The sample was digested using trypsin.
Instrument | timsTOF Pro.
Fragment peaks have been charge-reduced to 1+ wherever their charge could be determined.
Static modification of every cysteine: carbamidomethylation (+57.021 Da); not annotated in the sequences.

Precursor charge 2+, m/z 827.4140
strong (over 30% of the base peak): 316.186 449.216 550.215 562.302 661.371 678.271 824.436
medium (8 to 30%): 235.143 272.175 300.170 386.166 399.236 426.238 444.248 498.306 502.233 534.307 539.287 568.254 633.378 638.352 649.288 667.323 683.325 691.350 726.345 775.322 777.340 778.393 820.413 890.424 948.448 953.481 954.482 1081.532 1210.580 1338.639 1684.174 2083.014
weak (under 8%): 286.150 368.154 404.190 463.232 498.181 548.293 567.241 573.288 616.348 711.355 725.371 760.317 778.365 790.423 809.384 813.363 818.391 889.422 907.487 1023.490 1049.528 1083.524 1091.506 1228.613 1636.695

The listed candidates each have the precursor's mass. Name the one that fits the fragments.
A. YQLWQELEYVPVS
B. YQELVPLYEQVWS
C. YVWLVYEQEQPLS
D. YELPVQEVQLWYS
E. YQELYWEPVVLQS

The answer is C.

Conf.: very strong
Ions assigned:
316.19	y3
444.25	y4
573.29	y5
449.22	b3
562.30	b4
661.37	b5
824.44	b6
953.48	b7
1081.53	b8
1210.58	b9
1338.64	b10
426.24	y4-H2O
813.36	y7-NH3
235.14	a2
534.31	a4
633.38	a5
272.18	int. WL-CO
300.17	int. WL
368.15	int. QEQ-H2O
386.17	int. QEQ
498.31	int. VWLV
550.22	int. YEQE